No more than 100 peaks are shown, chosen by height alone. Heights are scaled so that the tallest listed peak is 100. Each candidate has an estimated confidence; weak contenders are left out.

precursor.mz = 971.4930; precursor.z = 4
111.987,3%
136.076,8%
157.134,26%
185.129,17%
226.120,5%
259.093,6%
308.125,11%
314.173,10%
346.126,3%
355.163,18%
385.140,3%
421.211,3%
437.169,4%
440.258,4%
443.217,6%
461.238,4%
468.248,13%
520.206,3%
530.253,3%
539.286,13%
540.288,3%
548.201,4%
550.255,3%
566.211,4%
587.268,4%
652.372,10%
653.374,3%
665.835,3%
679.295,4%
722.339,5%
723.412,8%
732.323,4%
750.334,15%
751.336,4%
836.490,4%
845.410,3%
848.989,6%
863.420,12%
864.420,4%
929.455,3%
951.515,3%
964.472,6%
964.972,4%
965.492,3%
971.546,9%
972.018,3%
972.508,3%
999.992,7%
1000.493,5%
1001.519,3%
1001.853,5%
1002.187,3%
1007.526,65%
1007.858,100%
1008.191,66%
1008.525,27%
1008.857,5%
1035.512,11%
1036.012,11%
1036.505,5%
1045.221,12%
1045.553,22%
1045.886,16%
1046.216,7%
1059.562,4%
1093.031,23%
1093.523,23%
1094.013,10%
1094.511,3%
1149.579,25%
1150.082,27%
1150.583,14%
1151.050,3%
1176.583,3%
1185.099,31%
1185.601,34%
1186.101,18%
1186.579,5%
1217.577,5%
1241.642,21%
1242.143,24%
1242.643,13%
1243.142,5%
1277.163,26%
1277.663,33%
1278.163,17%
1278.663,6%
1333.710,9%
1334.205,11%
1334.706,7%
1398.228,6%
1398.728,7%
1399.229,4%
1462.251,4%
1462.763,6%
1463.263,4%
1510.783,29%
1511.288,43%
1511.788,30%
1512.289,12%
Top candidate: AIEESGYIPGAEIALAIDAAASEFYRDGKYHLAGEGK
Confidence in the match: almost certain, 99%
Precursor mass error: +8.2 ppm
Intensity explained: 89%
Bonds covered: 20 of 36
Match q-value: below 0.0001
From protein: Enolase (eno, Q72F92)
Protein positions: 225-261
Organism: Nitratidesulfovibrio vulgaris
Stretches of unproven order: A1-I2, G10-A11, A21-D27, G28-L32, A33-K37
Assignments:
imm Y: 136.076
a2: 157.134
b2: 185.129
internal PGA: 226.120
internal EE: 259.093
internal SGY: 308.125
b3: 314.173
internal EES: 346.126
internal PGAE: 355.163
internal SGYI: 421.211
internal ESGY: 437.169
b4: 443.217
y5: 461.238
internal PGAEI: 468.248
b5: 530.253
internal PGAEIA: 539.286
internal PGAEIA iso1: 540.288
b6: 587.268
a7: 722.339
b7-H2O: 732.323
b7: 750.334
b7 iso1: 751.336
b8-H2O: 845.410
b8: 863.420
b8 iso1: 864.420
y17(2+): 964.472
y17(2+) iso1: 964.972
y18(2+): 999.992
y18(2+) iso1: 1000.493
y29(3+): 1007.526
y29(3+) iso1: 1007.858
y29(3+) iso2: 1008.191
y29(3+) iso3: 1008.525
y19(2+): 1035.512
y19(2+) iso1: 1036.012
y30(3+): 1045.221
y30(3+) iso1: 1045.553
y30(3+) iso2: 1045.886
y30(3+) iso3: 1046.216
y10: 1059.562
y20(2+): 1093.031
y20(2+) iso1: 1093.523
y21(2+): 1149.579
y21(2+) iso1: 1150.082
y21(2+) iso2: 1150.583
y22(2+): 1185.099
y22(2+) iso1: 1185.601
y22(2+) iso2: 1186.101
b12: 1217.577
y23(2+): 1241.642
y23(2+) iso1: 1242.143
y23(2+) iso2: 1242.643
y23(2+) iso3: 1243.142
y24(2+): 1277.163
y24(2+) iso1: 1277.663
y24(2+) iso2: 1278.163
y24(2+) iso3: 1278.663
y25(2+): 1333.710
y25(2+) iso1: 1334.205
y25(2+) iso2: 1334.706
y26(2+): 1398.228
y26(2+) iso1: 1398.728
y26(2+) iso2: 1399.229
y28(2+): 1462.251
y28(2+) iso1: 1462.763
y28(2+) iso2: 1463.263
y29(2+): 1510.783
y29(2+) iso1: 1511.288
y29(2+) iso2: 1511.788
y29(2+) iso3: 1512.289

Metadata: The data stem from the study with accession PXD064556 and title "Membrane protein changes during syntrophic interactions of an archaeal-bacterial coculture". Species listed for the study: Nitratidesulfovibrio vulgaris str. Hildenborough and Methanococcus maripaludis S2. Proteolytic enzyme: trypsin. These are HCD spectra acquired on Orbitrap Exploris 480.